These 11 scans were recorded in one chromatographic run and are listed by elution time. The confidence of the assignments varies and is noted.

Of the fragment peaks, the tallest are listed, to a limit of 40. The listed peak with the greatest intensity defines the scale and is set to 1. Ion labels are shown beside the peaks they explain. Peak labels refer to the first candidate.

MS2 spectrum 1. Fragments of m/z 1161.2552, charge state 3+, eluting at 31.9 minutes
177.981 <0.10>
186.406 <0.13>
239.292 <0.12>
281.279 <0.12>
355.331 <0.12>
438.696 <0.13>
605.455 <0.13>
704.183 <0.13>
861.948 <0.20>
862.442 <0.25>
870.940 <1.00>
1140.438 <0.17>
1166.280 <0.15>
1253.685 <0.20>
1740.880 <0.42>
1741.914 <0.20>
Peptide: not identified

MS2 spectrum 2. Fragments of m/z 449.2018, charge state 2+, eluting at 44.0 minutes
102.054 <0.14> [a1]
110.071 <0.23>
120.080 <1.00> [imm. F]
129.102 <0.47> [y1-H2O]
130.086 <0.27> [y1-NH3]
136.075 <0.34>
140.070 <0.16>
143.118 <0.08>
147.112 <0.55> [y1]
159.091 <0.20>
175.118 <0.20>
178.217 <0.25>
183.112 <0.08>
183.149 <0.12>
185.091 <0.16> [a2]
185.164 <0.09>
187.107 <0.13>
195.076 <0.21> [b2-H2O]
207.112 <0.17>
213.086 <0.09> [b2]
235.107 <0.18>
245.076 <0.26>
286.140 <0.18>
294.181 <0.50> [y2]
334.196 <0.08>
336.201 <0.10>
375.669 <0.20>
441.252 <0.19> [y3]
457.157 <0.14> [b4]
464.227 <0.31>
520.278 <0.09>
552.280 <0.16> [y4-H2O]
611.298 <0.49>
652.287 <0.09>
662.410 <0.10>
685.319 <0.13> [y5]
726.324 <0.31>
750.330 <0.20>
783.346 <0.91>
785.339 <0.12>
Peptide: ET[-18.0106]DEFFK - possible, 60%; E[-18.0106]TDEFFK - unlikely, 25%
Localization is not certain.

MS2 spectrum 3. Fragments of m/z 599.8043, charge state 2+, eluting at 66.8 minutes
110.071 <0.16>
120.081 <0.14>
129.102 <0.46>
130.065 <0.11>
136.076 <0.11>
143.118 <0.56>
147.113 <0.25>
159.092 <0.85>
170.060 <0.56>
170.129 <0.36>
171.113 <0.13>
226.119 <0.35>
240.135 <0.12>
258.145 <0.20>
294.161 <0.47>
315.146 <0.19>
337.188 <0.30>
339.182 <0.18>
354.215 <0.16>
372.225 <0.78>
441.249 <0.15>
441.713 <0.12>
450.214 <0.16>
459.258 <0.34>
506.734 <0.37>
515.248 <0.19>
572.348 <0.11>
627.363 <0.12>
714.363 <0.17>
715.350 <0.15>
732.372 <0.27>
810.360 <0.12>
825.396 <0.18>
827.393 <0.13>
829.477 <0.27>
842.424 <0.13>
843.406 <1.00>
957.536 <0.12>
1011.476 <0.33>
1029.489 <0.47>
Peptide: no reliable match

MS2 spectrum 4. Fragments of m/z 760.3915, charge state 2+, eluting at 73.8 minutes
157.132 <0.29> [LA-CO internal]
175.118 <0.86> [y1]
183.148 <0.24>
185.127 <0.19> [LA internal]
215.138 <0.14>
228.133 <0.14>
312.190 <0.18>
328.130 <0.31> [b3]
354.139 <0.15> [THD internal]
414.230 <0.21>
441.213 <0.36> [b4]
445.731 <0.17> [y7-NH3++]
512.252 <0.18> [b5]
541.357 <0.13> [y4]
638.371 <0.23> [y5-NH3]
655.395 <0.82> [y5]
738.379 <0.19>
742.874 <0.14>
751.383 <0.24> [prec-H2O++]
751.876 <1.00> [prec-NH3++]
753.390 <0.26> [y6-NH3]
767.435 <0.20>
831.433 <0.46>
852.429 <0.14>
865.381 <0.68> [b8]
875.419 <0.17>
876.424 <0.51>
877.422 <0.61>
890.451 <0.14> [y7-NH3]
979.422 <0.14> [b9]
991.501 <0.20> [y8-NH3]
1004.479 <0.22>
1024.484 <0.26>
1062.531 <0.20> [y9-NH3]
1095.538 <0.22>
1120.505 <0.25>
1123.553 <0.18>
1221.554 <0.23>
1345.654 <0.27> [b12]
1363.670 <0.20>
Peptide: C[+39.9949]LALATHDNPLRR - likely, 70%

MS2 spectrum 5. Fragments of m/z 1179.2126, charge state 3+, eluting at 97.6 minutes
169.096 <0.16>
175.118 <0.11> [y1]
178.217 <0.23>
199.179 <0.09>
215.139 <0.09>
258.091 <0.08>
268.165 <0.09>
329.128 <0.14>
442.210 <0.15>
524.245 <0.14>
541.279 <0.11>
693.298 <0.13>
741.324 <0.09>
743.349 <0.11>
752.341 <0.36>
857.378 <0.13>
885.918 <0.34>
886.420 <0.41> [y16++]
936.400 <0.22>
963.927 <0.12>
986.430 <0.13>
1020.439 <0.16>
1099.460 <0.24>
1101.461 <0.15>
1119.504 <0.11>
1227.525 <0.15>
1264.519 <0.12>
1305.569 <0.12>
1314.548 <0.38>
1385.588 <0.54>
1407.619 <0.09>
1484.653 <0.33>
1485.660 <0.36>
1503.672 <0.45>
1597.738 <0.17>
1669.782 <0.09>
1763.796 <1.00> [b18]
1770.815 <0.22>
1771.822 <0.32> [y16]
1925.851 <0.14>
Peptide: NGFENSSGISEDSGVILGSSDQHEVELSRTGGNR at M+1 - possible, 40%

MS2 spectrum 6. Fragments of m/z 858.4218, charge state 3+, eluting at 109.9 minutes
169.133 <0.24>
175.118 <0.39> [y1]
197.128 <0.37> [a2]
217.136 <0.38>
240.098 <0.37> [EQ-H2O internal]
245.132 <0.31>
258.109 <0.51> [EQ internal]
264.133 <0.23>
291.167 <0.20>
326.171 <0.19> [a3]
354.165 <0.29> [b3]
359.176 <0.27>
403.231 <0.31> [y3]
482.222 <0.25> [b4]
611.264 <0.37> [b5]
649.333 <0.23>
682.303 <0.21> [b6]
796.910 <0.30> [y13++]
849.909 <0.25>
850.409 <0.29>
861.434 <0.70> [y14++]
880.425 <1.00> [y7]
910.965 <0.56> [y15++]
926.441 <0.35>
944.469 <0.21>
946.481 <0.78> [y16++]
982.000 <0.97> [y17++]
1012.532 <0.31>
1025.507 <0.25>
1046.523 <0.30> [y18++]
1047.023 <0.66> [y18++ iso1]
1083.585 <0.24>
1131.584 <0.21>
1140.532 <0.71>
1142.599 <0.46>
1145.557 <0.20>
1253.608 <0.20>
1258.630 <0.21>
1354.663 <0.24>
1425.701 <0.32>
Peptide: [-18.0106]-EIEQEAAVELSQLRDPQHDLDR - possible, 40%

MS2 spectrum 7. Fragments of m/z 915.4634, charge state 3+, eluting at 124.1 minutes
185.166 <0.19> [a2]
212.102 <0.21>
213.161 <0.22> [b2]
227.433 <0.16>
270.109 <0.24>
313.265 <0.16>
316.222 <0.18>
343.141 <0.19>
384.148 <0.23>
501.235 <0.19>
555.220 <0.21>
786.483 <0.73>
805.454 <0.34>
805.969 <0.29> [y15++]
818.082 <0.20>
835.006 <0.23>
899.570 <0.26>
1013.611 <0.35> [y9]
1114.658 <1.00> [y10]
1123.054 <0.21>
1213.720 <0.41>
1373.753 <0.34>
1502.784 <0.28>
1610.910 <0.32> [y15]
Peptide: VLQGM[+15.9949]VDDGSDDRPAGTRSVRAPVTK at M+1 - possible, 60%

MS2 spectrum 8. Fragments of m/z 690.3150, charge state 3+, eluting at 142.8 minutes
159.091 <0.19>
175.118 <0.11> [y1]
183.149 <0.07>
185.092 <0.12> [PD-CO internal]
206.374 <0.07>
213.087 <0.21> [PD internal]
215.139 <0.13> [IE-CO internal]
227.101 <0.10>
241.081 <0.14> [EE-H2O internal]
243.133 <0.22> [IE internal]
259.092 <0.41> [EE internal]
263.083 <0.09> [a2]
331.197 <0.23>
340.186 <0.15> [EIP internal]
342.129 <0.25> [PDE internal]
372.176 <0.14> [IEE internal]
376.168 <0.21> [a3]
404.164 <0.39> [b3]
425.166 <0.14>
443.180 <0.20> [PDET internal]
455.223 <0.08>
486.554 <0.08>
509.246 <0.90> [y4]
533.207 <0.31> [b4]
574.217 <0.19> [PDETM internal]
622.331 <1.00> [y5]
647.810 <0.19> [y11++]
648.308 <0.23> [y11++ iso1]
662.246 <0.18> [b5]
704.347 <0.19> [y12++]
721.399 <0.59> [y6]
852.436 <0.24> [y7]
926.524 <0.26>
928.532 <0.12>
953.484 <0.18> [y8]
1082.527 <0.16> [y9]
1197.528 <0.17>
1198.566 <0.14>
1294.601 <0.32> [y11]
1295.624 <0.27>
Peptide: C[+39.9949]FIEEIPDETMVIGNYR - likely, 70%

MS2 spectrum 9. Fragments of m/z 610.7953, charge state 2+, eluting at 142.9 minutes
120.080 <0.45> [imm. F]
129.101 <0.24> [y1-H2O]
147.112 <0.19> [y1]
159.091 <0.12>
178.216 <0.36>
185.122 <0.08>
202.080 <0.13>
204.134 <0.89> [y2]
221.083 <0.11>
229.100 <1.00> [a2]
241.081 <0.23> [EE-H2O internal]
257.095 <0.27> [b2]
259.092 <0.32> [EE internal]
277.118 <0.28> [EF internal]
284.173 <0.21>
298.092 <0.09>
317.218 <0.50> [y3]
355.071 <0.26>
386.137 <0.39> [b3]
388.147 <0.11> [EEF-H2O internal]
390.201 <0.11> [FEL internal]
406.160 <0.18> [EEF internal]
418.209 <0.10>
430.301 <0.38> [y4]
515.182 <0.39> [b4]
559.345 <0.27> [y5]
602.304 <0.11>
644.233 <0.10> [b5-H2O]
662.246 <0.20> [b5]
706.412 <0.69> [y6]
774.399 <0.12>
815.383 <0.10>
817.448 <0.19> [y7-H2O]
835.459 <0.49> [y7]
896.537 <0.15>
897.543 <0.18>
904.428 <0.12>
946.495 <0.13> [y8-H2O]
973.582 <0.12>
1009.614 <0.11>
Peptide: C[+39.9949]LEEFELLGK - likely, 75%

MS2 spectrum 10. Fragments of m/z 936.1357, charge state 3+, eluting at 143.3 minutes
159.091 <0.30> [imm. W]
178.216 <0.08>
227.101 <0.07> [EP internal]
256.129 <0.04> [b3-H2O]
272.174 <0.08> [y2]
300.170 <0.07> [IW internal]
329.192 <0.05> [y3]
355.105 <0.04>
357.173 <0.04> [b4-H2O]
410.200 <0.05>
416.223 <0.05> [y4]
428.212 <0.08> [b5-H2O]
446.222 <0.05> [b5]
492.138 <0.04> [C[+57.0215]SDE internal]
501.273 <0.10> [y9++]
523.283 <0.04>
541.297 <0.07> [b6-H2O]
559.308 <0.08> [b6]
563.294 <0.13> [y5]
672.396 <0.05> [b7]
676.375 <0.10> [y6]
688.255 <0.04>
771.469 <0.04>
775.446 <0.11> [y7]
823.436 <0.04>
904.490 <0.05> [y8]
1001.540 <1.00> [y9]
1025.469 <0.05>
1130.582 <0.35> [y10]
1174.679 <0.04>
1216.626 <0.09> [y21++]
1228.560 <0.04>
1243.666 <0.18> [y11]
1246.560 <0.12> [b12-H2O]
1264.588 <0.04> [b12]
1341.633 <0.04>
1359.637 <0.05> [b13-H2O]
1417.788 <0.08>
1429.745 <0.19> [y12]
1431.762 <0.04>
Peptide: TTATAILC[+57.0215]SDETIWLEPEVLFSGPR - confident, 99%

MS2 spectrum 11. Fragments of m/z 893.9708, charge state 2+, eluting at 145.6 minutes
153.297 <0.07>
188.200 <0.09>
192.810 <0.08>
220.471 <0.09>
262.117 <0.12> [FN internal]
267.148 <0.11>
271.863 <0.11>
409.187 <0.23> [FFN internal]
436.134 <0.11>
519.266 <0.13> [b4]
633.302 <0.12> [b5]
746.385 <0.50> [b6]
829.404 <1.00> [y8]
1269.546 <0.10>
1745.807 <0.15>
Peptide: [-18.0106]-EIFFNILVPGAEEAQK - possible, 40%

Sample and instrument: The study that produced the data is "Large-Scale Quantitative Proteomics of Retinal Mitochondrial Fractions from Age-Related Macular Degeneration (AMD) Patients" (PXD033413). The origin of the sample is Homo sapiens. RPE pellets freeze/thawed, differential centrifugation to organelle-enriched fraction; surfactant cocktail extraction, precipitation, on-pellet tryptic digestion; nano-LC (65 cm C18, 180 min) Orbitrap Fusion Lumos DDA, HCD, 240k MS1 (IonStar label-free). Sample conditions: material: retinal pigment epithelium, organelle-enriched fraction; clinical group: no AMD (Minnesota Grading System stage 1). The digesting enzyme was trypsin. For these measurements the instrument was Orbitrap Fusion Lumos.